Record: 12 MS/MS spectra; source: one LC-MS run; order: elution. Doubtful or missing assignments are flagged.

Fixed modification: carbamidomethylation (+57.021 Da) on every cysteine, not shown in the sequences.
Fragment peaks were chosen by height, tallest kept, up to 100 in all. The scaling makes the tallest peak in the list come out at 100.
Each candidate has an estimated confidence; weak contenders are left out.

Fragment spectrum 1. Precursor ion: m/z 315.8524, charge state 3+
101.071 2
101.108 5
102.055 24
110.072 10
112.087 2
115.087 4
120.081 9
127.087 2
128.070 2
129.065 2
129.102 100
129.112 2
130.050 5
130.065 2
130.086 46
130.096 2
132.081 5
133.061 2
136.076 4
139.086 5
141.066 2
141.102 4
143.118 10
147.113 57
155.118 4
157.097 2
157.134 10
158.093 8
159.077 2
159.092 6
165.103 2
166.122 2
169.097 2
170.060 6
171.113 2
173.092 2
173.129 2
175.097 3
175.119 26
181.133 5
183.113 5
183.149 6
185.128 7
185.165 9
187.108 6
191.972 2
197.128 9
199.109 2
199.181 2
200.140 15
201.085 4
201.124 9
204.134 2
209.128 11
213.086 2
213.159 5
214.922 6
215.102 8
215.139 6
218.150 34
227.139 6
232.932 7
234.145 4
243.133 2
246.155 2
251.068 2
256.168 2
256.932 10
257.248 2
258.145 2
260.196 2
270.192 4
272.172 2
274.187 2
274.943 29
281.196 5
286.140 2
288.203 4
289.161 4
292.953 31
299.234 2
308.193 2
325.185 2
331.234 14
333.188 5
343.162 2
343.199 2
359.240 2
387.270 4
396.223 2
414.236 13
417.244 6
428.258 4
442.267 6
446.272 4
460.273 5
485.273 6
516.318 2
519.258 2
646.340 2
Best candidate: AKVDAELAK via the M+1 peak
Probability correct: 99%
Matched intensity: 48%; Bond coverage: 7 of 8
What each peak is: {"y1": 147.11, "y2": 218.15, "y3": 331.23, "y3^2": 166.12, "y4": 460.27, "y6": 646.34, "b2": 200.14, "b4": 414.24, "b5": 485.27, "y1-H2O": 129.10, "y1-NH3": 130.09, "y2-NH3": 201.12, "y4-H2O": 442.27, "b2-NH3": 183.11, "b3-H2O": 281.20, "b3-H2O^2": 141.10, "b4-H2O": 396.22, "b4-NH3^2": 199.11, "internal-VDA": 286.14, "internal-KVD": 343.20, "imm K": 101.11, "imm E": 102.06}

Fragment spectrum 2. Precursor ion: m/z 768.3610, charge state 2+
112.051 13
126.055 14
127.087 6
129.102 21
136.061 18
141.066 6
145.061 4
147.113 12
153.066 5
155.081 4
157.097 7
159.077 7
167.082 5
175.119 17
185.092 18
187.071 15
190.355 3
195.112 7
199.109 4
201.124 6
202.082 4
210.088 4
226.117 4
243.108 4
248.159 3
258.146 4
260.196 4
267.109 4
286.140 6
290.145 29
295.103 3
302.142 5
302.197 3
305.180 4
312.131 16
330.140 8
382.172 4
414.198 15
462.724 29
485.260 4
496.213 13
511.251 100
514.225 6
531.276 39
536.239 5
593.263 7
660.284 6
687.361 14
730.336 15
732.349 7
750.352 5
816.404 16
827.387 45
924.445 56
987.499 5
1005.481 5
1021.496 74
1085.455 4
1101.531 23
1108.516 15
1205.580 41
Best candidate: AGGGSPSPPPPEVDDR via the M+1 peak
Probability correct: 99%
Matched intensity: 61%; Bond coverage: 9 of 15
What each peak is: {"y1": 175.12, "y2": 290.15, "y6": 730.34, "y7": 827.39, "y8": 924.45, "y8^2": 462.72, "y9": 1021.50, "y9^2": 511.25, "y10": 1108.52, "y11": 1205.58, "b4": 243.11, "b5": 330.14, "b7": 514.23, "b5-H2O": 312.13, "b7-H2O": 496.21, "b8-H2O": 593.26, "internal-GS": 145.06, "internal-SP-CO": 157.10, "internal-SP-H2O": 167.08, "internal-SP": 185.09, "internal-PP": 195.11, "internal-GGS": 202.08}

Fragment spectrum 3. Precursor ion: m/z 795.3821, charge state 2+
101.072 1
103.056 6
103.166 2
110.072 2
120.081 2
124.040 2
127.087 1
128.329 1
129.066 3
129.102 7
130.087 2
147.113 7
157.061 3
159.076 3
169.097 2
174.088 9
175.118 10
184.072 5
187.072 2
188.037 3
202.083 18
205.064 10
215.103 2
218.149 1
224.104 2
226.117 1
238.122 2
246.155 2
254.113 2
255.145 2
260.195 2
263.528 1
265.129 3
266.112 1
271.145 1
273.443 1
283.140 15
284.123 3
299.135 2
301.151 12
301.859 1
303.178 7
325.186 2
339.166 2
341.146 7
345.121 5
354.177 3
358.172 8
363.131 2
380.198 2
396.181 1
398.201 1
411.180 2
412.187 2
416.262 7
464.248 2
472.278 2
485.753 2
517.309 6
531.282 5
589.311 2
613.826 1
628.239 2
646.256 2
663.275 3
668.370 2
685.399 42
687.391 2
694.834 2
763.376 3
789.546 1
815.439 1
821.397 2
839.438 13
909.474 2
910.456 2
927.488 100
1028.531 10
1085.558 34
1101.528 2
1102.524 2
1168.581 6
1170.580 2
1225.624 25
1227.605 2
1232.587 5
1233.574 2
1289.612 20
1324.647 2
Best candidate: NSVGM(ox)GTP(ox)EPATLQR
Probability correct: 75%
What each peak is: {"y1": 175.12, "y2": 303.18, "y3": 416.26, "y4": 517.31, "y6": 685.40, "y8": 927.49, "y8^2": 464.25, "y9": 1028.53, "y10": 1085.56, "y11": 1232.59, "y12": 1289.61, "b2": 202.08, "b3": 301.15, "b4": 358.17, "b7": 663.28, "y6-NH3": 668.37, "y8-H2O": 909.47, "y8-NH3": 910.46, "y12-CH4SO": 1225.62, "b2-H2O": 184.07, "b3-H2O": 283.14, "b3-NH3": 284.12, "b4-NH3": 341.15, "b7-NH3": 646.26, "a2": 174.09, "internal-GT": 159.08, "internal-PA": 169.10, "internal-GM(ox)": 205.06, "internal-TP(ox)": 215.10, "internal-GM(ox)GT": 363.13, "imm Q": 101.07}

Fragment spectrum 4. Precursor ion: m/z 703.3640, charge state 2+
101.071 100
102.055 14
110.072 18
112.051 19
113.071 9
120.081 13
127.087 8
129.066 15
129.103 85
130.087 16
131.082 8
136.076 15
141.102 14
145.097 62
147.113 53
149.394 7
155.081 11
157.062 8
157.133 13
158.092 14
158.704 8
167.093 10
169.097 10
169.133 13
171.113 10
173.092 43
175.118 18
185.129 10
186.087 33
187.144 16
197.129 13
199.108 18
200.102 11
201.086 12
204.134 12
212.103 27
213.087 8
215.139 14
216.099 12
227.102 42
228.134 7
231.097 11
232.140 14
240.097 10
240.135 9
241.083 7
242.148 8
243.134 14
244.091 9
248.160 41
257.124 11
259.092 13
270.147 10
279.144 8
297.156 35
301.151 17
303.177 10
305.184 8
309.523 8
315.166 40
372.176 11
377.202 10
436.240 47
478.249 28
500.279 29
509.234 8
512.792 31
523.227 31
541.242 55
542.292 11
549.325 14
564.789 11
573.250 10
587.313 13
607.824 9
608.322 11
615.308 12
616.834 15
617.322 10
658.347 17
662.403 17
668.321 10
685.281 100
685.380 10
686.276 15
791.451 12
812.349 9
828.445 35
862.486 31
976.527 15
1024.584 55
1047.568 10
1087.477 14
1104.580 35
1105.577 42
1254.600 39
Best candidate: TAQGANAELLSTTK via the M+1 peak
Probability correct: 50%
Alternative assignments: TAQGAN(deam)AELLSTTK (25%); TAQ(deam)GANAELLSTTK (15%)
What each peak is under the best match: {"y1": 147.11, "y2": 248.16, "y4": 436.24, "y5": 549.33, "y6": 662.40, "y7": 791.45, "y8": 862.49, "y9": 976.53, "y10": 1047.57, "y11": 1104.58, "y12^2": 616.83, "b2": 173.09, "b3": 301.15, "y1-H2O": 129.10, "y1-NH3": 130.09, "y12-H2O^2": 607.82, "y12-NH3^2": 608.32, "b2-H2O": 155.08, "a2": 145.10, "internal-AQG": 257.12, "imm Q": 101.07, "imm E": 102.06, "y11+i": 1105.58}

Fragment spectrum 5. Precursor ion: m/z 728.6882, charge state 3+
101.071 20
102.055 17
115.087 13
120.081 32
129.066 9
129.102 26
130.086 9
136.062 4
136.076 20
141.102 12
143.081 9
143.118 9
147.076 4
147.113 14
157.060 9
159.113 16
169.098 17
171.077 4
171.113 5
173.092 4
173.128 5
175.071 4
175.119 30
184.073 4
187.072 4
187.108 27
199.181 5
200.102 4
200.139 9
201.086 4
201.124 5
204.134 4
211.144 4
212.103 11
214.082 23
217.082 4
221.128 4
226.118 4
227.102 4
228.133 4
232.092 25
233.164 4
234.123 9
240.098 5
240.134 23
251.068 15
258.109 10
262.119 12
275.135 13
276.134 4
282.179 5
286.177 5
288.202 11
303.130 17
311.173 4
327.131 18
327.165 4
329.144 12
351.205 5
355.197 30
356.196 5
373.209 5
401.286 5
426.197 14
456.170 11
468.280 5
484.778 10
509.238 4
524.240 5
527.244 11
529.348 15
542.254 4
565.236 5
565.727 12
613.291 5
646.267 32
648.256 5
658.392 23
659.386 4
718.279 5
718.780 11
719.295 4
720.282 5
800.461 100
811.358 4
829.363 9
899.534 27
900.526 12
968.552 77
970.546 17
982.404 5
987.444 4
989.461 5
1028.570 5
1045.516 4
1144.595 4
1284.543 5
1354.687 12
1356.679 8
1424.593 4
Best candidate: SSGAPAAADTPNDEVAAEQLLR via the M+1 peak
Probability correct: 95%
Matched intensity: 43%; Bond coverage: 14 of 21
What each peak is: {"y1": 175.12, "y2": 288.20, "y3": 401.29, "y4": 529.35, "y5": 658.39, "y7": 800.46, "y8": 899.53, "y9": 1028.57, "y12": 1354.69, "b2": 175.07, "b3": 232.09, "b4": 303.13, "b7": 542.25, "b8": 613.29, "b10": 829.36, "b14": 1284.54, "b2-H2O": 157.06, "b3-H2O": 214.08, "b7-H2O": 524.24, "b10-H2O": 811.36, "a2": 147.08, "a4": 275.14, "internal-GAP": 226.12, "internal-APA": 240.13, "internal-AAD": 258.11, "internal-APAA": 311.17, "internal-PND": 327.13, "internal-AEQ": 329.14, "internal-PAAAD": 426.20, "internal-PNDE": 456.17, "internal-PAAADT": 527.24, "imm Q": 101.07, "imm E": 102.06}

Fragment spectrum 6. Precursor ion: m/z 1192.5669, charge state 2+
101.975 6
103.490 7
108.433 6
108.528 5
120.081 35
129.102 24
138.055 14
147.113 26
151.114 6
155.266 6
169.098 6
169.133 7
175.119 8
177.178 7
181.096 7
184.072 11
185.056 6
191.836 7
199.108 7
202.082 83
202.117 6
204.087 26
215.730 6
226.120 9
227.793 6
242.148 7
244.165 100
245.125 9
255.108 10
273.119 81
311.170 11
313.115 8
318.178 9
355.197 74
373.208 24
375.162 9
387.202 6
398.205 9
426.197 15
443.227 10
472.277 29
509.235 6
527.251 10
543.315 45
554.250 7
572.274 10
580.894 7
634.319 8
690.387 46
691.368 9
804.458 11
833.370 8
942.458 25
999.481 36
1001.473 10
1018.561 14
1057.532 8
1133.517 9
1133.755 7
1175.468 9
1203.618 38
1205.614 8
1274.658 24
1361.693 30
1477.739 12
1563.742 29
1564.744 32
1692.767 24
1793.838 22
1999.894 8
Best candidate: NSALGFTESDSAGQTNIFAVEPK via the M+1 peak
Probability correct: 90%
Matched intensity: 70%; Bond coverage: 16 of 22
What each peak is: {"y1": 147.11, "y2": 244.17, "y3": 373.21, "y4": 472.28, "y5": 543.32, "y6": 690.39, "y9": 1018.56, "y11": 1203.62, "y12": 1274.66, "y13": 1361.69, "y15": 1563.74, "y17": 1793.84, "y19^2": 999.48, "b2": 202.08, "b3": 273.12, "b5": 443.23, "y1-H2O": 129.10, "y3-H2O": 355.20, "b2-H2O": 184.07, "b2-NH3": 185.06, "b3-H2O": 255.11, "b5-NH3": 426.20, "b6-H2O": 572.27, "a3": 245.13, "internal-ALG": 242.15, "internal-LGF": 318.18, "imm F": 120.08, "y15+i": 1564.74}

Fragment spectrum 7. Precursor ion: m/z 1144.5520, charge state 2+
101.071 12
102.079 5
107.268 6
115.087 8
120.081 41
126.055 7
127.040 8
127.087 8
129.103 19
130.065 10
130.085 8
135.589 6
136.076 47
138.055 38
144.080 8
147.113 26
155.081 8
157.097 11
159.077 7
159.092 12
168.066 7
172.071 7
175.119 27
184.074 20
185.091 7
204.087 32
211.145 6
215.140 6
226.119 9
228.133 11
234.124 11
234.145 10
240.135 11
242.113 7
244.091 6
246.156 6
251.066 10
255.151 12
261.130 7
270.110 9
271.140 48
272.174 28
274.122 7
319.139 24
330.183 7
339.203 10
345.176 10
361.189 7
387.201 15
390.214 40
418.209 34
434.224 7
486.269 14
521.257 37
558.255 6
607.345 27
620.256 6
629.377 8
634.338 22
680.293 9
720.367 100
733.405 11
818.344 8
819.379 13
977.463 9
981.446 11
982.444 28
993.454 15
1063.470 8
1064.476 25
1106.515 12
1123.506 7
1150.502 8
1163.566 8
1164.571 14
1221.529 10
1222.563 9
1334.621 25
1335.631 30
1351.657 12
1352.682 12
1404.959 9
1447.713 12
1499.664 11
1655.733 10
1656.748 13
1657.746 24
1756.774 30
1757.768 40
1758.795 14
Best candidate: VGNFITGTYLDEEDVLSAESK via the M+1 peak
Probability correct: 99%
Matched intensity: 40%; Bond coverage: 14 of 20
What each peak is: {"y1": 147.11, "y2": 234.15, "y4": 434.22, "y5": 521.26, "y6": 634.34, "y7": 733.41, "y9": 977.46, "y10": 1106.52, "y11": 1221.53, "y12": 1334.62, "y15": 1655.73, "b2": 157.10, "b3": 271.14, "b4": 418.21, "y1-NH3": 130.09, "y3-H2O": 345.18, "y15-H2O^2": 819.38, "b11-H2O": 1163.57, "b11-NH3": 1164.57, "a2": 129.10, "a4": 390.21, "internal-GNF": 319.14, "imm F": 120.08, "imm Y": 136.08, "y12+i": 1335.63, "y15+i": 1656.75, "y15+2i": 1657.75}

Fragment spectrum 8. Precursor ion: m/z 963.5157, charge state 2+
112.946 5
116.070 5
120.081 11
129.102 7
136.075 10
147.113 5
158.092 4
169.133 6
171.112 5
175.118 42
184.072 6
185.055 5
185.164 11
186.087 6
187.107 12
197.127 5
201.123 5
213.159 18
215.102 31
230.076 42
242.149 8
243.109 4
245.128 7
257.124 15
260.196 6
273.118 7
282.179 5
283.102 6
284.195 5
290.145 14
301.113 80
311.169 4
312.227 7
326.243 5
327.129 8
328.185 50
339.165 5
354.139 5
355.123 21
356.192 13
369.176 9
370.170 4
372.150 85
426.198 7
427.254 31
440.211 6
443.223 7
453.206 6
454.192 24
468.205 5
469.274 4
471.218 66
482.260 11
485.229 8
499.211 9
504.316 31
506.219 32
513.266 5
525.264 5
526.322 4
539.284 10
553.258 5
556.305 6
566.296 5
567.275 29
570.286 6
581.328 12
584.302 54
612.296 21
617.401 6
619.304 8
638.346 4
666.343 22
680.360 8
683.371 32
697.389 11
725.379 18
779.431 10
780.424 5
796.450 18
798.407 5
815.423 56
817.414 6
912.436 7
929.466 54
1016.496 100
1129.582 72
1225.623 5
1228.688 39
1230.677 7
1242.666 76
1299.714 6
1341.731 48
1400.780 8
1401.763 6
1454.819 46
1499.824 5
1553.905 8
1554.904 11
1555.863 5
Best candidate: DNAAVLVLLSNPVISEDR via the M+1 peak
Probability correct: 90%
Matched intensity: 69%; Bond coverage: 14 of 17
What each peak is: {"y1": 175.12, "y2": 290.15, "y4": 506.22, "y5": 619.30, "y7": 815.42, "y8": 929.47, "y9": 1016.50, "y10": 1129.58, "y11": 1242.67, "y12": 1341.73, "y13": 1454.82, "b2": 230.08, "b3": 301.11, "b4": 372.15, "b5": 471.22, "b6": 584.30, "b7": 683.37, "b8": 796.45, "y1-NH3": 158.09, "y8-NH3": 912.44, "b3-H2O": 283.10, "b4-H2O": 354.14, "b4-NH3": 355.12, "b5-H2O": 453.21, "b5-NH3": 454.19, "b6-H2O": 566.30, "b6-NH3": 567.28, "b7-NH3": 666.34, "b8-NH3": 779.43, "a3": 273.12, "a5": 443.22, "a6": 556.31, "internal-PV-CO": 169.13, "internal-AV": 171.11, "internal-VL-CO": 185.16, "internal-NA": 186.09, "internal-PV": 197.13, "internal-LS": 201.12, "internal-VL": 213.16, "internal-AAV": 242.15, "internal-NAA": 257.12, "internal-AVL": 284.20, "internal-NPV": 311.17, "internal-VLV": 312.23, "internal-LVL": 326.24, "internal-NAAV": 356.19}

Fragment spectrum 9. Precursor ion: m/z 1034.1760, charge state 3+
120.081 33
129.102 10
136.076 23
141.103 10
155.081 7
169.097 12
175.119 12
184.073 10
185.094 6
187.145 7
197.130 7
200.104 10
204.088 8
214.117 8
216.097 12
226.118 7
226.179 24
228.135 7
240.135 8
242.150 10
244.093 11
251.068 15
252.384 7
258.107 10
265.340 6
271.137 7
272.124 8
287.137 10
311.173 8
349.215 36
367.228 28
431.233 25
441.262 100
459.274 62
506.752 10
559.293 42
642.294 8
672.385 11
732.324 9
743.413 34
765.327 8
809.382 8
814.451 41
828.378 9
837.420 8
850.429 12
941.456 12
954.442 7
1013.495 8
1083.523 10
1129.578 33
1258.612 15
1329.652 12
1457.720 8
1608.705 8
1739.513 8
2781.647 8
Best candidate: QLEEAGAELAAAEAASQQAESDLAALQQQR via the M+3 peak
Probability correct: 90%
Matched intensity: 33%; Bond coverage: 13 of 29
What each peak is: {"y1": 175.12, "y3": 431.23, "y4": 559.29, "y5": 672.39, "y6": 743.41, "y7": 814.45, "y10": 1129.58, "y12": 1329.65, "y13": 1457.72, "b2": 242.15, "b8": 828.38, "b9": 941.46, "b11": 1083.52, "internal-AGA": 200.10, "internal-AAA": 214.12, "internal-EAG": 258.11, "internal-AAE": 272.12}

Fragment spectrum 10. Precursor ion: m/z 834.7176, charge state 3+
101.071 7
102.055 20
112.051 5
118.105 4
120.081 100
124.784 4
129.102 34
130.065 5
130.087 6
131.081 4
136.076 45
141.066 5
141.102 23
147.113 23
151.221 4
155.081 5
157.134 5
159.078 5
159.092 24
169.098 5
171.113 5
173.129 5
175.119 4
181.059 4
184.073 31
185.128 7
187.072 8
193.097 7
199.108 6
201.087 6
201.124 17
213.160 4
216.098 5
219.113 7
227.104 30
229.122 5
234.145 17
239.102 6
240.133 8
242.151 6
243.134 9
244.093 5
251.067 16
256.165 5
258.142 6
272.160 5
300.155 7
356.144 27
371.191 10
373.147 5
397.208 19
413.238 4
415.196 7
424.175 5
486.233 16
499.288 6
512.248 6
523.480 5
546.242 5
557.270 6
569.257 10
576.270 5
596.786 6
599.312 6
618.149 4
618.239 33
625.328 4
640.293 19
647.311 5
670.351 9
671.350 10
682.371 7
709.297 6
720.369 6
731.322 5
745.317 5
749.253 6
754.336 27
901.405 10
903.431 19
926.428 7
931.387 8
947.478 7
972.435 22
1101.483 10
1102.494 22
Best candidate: LWDALAPEEFDLEAFNAGDYSK via the M+1 peak
Probability correct: 90%
Matched intensity: 57%; Bond coverage: 13 of 21
What each peak is: {"y1": 147.11, "y2": 234.15, "y3": 397.21, "y3^2": 199.11, "y5": 569.26, "y6": 640.29, "y7": 754.34, "y8": 901.41, "y9": 972.44, "y10": 1101.48, "b3": 415.20, "b4": 486.23, "b5": 599.31, "b6": 670.35, "y1-H2O": 129.10, "y1-NH3": 130.09, "internal-AGD": 244.09, "internal-ALA": 256.17, "internal-DAL": 300.16, "internal-PEE": 356.14, "internal-DALA": 371.19, "internal-WDA": 373.15, "internal-PEEFD": 618.24, "internal-PEEFDL": 731.32, "imm E": 102.06, "imm F": 120.08, "imm Y": 136.08, "imm W": 159.09, "b6+i": 671.35, "y10+i": 1102.49}

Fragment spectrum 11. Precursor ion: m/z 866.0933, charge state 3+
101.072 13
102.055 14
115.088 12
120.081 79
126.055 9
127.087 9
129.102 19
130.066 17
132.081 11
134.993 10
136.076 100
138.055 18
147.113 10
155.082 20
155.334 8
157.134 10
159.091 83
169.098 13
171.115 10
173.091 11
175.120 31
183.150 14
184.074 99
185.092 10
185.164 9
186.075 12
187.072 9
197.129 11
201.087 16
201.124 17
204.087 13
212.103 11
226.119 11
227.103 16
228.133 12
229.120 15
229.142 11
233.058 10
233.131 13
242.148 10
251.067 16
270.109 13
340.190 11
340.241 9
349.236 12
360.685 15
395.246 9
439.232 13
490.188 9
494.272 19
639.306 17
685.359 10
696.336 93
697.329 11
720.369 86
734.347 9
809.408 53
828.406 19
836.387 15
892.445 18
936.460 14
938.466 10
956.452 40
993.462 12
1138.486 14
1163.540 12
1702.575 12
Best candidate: AEATDIANAVLDGVDAIM(ox)LGAETYR via the M+1 peak
Probability correct: 90%
Matched intensity: 30%; Bond coverage: 7 of 24
What each peak is: {"y1": 175.12, "y3": 439.23, "y5": 639.31, "y6": 696.34, "y7": 809.41, "b2": 201.09, "b10": 956.45, "y13-H2O^2": 697.33, "b10-H2O": 938.47, "a2": 173.09, "internal-LGA": 242.15, "imm E": 102.06, "imm Y": 136.08}

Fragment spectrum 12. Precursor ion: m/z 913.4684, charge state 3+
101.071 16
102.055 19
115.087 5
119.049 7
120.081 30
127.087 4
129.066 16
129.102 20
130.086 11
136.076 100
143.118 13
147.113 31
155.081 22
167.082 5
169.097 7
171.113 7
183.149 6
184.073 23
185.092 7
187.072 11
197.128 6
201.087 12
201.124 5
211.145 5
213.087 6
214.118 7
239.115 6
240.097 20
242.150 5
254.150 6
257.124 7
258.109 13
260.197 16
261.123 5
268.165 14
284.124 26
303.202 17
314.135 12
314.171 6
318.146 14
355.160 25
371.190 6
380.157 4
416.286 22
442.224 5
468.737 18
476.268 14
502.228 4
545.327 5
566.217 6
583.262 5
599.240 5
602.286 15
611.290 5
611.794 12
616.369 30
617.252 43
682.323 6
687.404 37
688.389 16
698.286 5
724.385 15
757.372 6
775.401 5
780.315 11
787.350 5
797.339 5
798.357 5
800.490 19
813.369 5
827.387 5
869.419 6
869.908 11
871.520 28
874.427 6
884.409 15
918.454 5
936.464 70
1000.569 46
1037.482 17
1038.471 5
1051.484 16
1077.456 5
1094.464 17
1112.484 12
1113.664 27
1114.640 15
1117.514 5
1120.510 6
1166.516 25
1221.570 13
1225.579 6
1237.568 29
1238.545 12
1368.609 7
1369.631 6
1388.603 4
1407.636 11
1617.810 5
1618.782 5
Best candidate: YPGVTVASFDTTEQQLEALAAELGVK via the M+1 peak
Probability correct: 90%
Matched intensity: 39%; Bond coverage: 15 of 25
What each peak is: {"y1": 147.11, "y3": 303.20, "y4": 416.29, "y5": 545.33, "y6": 616.37, "y7": 687.40, "y8": 800.49, "y9": 871.52, "y10": 1000.57, "y11": 1113.66, "b2": 261.12, "b3": 318.15, "b8": 775.40, "b10": 1037.48, "b13": 1368.61, "y1-H2O": 129.10, "y1-NH3": 130.09, "b11-H2O": 1120.51, "b12-H2O": 1221.57, "internal-PGV": 254.15, "internal-LEA": 314.17, "internal-QLE": 371.19, "imm Q": 101.07, "imm E": 102.06, "imm F": 120.08, "imm Y": 136.08}

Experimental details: In terms of species, the sample is from Chlorella vulgaris. The study compares protein extraction from the green alga Chlorella vulgaris by classical microwave treatment and by a self-developed spark discharge (plasma), and looks at protein modifications to judge which method is gentler. Proteins were recovered from the supernatant and the pellet, processed either directly after treatment or after 2 h incubation on ice. Pellets bead-homogenised in TRIS/NaCl/TCEP buffer with CHAPS rinse; acetone precipitation, TCEP reduction, iodoacetamide alkylation, trypsin digestion, C18 stage-tip desalting; nano-LC reversed-phase C18 245 min gradient on Q Exactive, DDA Top10 HCD, label-free. Sample conditions: material: whole cells; treatment: spark discharge; extract: pellet; time: directly processed. Digestion: trypsin. MS2 spectra: HCD, acquired on Q Exactive.